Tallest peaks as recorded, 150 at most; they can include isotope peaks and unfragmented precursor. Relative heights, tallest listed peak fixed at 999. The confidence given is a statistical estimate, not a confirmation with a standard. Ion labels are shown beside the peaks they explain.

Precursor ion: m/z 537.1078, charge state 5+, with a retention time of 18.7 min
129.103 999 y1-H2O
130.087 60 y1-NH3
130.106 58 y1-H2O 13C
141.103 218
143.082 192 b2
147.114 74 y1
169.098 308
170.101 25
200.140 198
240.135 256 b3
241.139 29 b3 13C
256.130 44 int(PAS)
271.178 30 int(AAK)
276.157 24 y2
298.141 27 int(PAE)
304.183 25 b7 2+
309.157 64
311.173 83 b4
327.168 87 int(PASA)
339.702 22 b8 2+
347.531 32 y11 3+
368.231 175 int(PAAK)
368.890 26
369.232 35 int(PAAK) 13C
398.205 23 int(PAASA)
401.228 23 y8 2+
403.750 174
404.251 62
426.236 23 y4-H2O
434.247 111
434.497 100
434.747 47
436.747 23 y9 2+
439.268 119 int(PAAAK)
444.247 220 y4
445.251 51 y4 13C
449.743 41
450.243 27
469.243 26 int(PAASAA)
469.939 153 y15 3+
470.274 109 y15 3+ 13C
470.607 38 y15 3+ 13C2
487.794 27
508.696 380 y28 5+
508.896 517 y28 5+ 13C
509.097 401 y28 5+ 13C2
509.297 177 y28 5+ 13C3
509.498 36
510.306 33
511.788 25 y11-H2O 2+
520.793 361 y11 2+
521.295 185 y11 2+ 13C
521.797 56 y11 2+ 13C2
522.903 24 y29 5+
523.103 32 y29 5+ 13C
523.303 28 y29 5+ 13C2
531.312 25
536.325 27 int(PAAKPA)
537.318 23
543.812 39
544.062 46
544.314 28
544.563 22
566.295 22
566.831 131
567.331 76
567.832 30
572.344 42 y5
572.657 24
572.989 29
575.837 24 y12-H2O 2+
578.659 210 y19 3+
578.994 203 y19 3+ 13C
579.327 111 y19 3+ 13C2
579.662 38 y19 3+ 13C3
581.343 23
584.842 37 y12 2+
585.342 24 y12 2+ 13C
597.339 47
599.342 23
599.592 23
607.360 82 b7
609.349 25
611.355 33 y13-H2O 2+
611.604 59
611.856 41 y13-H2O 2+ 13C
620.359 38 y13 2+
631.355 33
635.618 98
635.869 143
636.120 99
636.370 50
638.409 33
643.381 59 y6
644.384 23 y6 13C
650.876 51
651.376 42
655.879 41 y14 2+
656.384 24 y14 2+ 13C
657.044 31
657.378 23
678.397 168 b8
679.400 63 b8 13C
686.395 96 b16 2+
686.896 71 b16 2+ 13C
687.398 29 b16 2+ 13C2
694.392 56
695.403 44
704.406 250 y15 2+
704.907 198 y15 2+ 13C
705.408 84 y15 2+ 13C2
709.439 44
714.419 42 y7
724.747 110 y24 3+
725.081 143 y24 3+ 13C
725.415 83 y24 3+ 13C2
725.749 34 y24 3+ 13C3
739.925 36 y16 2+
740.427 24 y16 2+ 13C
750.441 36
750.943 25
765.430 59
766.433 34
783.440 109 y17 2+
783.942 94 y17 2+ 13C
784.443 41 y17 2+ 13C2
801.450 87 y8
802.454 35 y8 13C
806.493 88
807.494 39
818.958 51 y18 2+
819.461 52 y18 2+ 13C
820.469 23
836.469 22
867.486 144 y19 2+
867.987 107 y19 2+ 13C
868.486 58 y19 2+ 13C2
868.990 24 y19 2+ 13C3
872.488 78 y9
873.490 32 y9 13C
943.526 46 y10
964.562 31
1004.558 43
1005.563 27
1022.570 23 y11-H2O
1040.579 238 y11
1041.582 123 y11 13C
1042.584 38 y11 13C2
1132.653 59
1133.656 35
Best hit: AAPAAKPAAAKPASAPAAKPAASAAKPAEK
P(correct): 0.99
PTMs: none
Calculated mass: 2680.5024 Da
Mass error: +0.1 ppm
Share of listed intensity explained: 72%
Backbone bonds with an ion: 25 of 29
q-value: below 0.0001
Protein's organism: Trichoplusia ni
Observed mass: 2680.503 Da
Order not shown by the fragments: A5-K6, A9-K11, P27-A28

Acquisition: Material from Trichoplusia ni was analysed. Conditions of this sample: strain: High Five cells; material: purified recombinant human UBR4/KCMF1/CALM1 complex with copurified insect proteins; extract: HisTrap affinity and size-exclusion purification. Proteins were proteolysed with trypsin. The mass spectrometer used was Orbitrap Exploris 480, with HCD as the fragmentation method.